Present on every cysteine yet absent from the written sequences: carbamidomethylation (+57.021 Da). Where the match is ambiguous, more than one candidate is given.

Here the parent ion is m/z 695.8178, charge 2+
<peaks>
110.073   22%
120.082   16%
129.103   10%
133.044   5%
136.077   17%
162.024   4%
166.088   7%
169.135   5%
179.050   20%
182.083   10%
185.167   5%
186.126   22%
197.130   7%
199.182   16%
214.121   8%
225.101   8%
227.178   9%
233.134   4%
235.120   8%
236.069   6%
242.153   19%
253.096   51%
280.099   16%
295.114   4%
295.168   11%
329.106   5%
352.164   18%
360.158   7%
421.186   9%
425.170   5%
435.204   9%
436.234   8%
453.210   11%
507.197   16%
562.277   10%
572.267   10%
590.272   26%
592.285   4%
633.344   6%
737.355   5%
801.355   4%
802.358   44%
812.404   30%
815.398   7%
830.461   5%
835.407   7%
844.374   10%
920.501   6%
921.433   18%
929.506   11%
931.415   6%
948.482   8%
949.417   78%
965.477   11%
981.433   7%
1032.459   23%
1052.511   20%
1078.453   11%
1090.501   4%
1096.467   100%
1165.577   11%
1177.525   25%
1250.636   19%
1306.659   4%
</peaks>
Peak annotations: y1 +Y (182.083) | y2 +L (295.168) | y6 (801.355) | b2 +DH (253.096) | b3 +V (352.164) | b4 +T (453.210) | b5 +H (590.272) | b7 +PD (802.358) | b8 +F (949.417) | b9 +M(ox) (1096.467) | y6-CH4SO (737.355) | b4-H2O (435.204) | b5-H2O (572.267) | b8-H2O (931.415) | b9-CH4SO (1032.459) | b9-H2O (1078.453) | a2 (225.101) | a5 (562.277) | a8 (921.433) | int. HP (235.120) | int. FM(ox) (295.114) | int. PDF (360.158) | int. PDFM(ox) (507.197) | imm H (110.073) | imm F (120.082) | imm Y (136.077)
Possible identities:
#1 DHVTHPDFM(ox)LY: 99%
Molecular formula: C63H87N15O19S | Calculated mass: 1389.6023 Da | From protein: Glutathione S-transferase class-mu 26 kDa isozyme (P08515) | Protein positions: 146-156 | Taxon: Schistosoma japonicum | Observed mass: 1389.621 Da | Order taken from the database: D1-H2, P6-D7

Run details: organism=Malus domestica. Sample conditions: extract: in-gel chymotrypsin digest. The sample was digested using chymotrypsin. Instrument | Q Exactive.